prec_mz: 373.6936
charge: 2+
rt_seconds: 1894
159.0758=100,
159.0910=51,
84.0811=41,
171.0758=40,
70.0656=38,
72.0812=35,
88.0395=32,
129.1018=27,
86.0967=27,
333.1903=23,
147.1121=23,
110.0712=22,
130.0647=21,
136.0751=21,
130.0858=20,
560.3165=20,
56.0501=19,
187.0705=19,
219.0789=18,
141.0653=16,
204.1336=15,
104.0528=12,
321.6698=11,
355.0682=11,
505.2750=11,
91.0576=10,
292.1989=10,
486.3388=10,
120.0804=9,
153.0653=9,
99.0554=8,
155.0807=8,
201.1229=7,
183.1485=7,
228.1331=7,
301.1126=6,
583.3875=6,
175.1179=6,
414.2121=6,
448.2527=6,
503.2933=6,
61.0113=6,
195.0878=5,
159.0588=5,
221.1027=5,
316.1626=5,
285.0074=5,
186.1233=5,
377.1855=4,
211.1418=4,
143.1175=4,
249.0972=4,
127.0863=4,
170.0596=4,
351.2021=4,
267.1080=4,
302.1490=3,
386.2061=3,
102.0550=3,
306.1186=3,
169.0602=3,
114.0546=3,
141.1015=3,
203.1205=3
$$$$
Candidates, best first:
1) DAGGLWK, confident
Chemical formula: C34H51N9O10; Intensity explained: 47%; Backbone bonds with an ion: 5 of 6; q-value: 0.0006; Protein: CBM20 domain-containing protein (NITMOv2_3879, A0A0K2GH50); Measured neutral mass: 745.373 Da; Order taken from the database: D1-A2
Annotated peaks: 147.1121 y1; 333.1903 y2; 503.2933 y4; 560.3165 y5; 187.0705 b2; 301.1126 b4; 129.1018 y1-H2O; 130.0858 y1-NH3; 316.1626 y2-NH3; 169.0602 b2-H2O; 88.0395 a1; 159.0758 a2; 228.1331 GGL internal; 414.2121 GGLW internal; 84.0811 immonium K-NH3; 86.0967 immonium L/I; 159.0910 immonium W

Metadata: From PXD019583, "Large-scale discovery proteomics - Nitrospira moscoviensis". The sample under study is from Nitrospira moscoviensis. Conditions of this sample: run type: fraction series; strain: M-1; genome: NZ_CP011801.1; material: cells; medium: NOB mineral salts medium with nitrite; setting: membrane bioreactor, steady state; extract: soluble protein fraction, high pH reversed-phase fractionated; fraction: high pH fraction 3. The sample was digested using trypsin. Instrument of acquisition: Q Exactive.